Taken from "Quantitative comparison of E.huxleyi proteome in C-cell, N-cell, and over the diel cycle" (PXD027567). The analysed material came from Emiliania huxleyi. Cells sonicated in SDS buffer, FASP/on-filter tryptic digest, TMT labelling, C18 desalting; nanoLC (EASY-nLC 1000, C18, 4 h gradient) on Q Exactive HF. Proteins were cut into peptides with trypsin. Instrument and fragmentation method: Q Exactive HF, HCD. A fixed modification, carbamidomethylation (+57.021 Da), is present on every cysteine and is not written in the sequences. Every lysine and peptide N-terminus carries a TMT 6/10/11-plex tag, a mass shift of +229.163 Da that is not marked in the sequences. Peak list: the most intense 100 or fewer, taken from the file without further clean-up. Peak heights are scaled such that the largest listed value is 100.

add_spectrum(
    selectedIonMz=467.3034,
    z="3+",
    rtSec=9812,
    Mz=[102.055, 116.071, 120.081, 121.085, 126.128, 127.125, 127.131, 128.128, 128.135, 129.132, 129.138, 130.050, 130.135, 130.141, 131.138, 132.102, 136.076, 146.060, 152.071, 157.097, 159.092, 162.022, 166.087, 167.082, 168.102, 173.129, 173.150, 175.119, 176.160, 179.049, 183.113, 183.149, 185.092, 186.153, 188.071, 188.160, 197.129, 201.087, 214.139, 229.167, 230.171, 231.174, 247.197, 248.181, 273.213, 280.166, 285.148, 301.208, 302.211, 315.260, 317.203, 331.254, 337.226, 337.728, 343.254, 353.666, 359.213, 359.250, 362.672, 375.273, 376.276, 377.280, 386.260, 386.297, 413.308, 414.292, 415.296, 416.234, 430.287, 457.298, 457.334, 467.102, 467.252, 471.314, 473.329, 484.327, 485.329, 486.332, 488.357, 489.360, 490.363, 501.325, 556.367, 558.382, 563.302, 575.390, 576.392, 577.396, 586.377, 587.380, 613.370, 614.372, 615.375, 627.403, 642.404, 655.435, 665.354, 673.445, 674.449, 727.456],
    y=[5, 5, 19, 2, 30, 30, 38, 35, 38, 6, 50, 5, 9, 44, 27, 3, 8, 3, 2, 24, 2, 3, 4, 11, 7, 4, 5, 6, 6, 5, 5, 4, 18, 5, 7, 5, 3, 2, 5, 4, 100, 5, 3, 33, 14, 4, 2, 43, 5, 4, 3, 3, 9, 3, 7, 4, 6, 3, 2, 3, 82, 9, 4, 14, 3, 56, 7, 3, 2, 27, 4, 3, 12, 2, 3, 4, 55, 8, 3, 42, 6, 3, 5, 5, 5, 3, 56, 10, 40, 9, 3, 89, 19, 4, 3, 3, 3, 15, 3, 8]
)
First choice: AIAELPSLK - confident
Theoretical neutral mass: 1398.8852 Da
Error: +2.3 ppm
Matched intensity: 79%
Backbone bonds with an ion: 8 of 8
Observed mass: 1398.888 Da
Order not fixed by the main ion series: none
Fragment assignments: imm(E) = 102.055, reporter = 126.128, reporter = 127.125, reporter = 127.131, reporter = 128.128, reporter = 128.135, reporter = 129.132, reporter = 129.138, reporter = 130.135, reporter = 130.141, reporter = 131.138, int. PS-CO = 157.097, int. PS-H2O = 167.082, int. PS = 185.092, int. AE = 201.087, cleaved tag = 230.171, cleaved tag M+1 = 231.174, a1 = 273.213, b1 = 301.208, b1 M+1 = 302.211, y4^2+ = 337.226, y4^2+ M+1 = 337.728, y1-NH3 = 359.250, y1 = 376.276, y1 M+1 = 377.280, a2 = 386.297, b2 = 414.292, b2 M+1 = 415.296, a3 = 457.334, b3 = 485.329, b3 M+1 = 486.332, y2 = 489.360, y2 M+1 = 490.363, y3-H2O = 558.382, y3 = 576.392, y3 M+1 = 577.396, a4 = 586.377, a4 M+1 = 587.380, b4 = 614.372, b4 M+1 = 615.375, y4-H2O = 655.435, y4 = 673.445, y4 M+1 = 674.449, b5 = 727.456